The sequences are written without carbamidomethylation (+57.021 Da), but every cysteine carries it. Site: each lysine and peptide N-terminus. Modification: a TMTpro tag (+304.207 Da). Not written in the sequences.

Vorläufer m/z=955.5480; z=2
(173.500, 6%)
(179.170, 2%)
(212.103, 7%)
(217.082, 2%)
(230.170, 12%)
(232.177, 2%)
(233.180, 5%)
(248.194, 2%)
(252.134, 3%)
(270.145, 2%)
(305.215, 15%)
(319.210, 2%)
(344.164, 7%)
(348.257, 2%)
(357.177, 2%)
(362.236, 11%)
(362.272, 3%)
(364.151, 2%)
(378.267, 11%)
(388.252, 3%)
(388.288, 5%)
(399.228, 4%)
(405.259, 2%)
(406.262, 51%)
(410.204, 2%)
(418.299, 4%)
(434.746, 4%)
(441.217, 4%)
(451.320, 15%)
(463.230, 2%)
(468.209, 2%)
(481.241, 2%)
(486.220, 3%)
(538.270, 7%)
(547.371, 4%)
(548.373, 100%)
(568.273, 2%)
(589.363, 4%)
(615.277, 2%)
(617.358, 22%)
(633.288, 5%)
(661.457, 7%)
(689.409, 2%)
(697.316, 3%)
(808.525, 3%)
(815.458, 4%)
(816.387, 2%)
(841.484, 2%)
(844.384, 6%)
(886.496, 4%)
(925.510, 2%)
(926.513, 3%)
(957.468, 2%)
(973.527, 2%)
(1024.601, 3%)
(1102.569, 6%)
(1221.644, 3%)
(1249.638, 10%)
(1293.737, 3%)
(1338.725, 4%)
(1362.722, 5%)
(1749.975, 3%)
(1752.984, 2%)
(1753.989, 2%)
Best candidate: TPNPTASEFIPK
Estimated probability: 99%
Elemental formula: C75[13C]14H142N16[15N]4O25
Monoisotopic mass: 1909.0806 Da
Explained intensity: 70%
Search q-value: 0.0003
Residues the ladder does not order: P2-N3, P4-T5
Peak labels: y1 (451.32), y2 (548.37), y3 (661.46), y4 (808.53), y6 (1024.60), y9 (1293.74), b1 (406.26), b3 (617.36), b5 (815.46), b6 (886.50), b7 (973.53), b8 (1102.57), b9 (1249.64), b10 (1362.72), a1 (378.27), a3 (589.36), a9 (1221.64), int. PN (212.10), int. SE (217.08), int. PTA-H2O (252.13), int. PTA (270.15), int. PTAS (357.18), int. SEF (364.15), int. PNPT (410.20), int. PNPTA (481.24), int. PTASE (486.22), int. PNPTAS (568.27), int. PTASEF (633.29), tag ion (305.22)

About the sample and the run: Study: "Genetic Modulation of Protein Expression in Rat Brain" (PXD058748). The biological material was derived from Rattus norvegicus. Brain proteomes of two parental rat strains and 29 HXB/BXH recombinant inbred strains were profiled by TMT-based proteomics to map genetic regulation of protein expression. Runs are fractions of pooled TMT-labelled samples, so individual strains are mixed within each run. Sample conditions: material: whole brain. The digestion used trypsin. Instrument: Orbitrap Fusion, HCD.